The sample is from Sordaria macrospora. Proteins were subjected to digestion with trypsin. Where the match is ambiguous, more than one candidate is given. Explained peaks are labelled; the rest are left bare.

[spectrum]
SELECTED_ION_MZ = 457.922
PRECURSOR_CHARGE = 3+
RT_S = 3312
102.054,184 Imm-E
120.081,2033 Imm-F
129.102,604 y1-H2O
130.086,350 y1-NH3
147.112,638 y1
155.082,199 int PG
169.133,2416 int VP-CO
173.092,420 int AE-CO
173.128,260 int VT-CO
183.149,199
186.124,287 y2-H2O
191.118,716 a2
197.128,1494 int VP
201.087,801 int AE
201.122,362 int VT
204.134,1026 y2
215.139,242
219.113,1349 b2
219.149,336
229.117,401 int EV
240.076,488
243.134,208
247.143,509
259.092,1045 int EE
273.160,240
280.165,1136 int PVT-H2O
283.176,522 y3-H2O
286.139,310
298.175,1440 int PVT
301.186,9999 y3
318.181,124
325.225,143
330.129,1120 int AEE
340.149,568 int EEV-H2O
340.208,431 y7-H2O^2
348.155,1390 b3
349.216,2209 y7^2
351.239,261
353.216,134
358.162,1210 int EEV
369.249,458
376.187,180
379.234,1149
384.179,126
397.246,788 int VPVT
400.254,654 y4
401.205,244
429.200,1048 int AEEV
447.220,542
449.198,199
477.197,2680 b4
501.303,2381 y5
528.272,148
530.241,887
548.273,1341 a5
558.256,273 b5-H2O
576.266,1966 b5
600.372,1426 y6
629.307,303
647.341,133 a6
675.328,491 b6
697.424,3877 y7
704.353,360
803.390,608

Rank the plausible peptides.
FAEEVVPVTVPGK (confidence 99%)

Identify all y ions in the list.
y1, y2, y3, y4, y5, y6 and y7.

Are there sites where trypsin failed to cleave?
Missed sites: 0.

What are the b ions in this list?
b2, b3, b4, b5 and b6.

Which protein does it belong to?
acetyl-CoA C-acetyltransferase (SMACR_04779, A0A8S9A127), residues 229 to 241.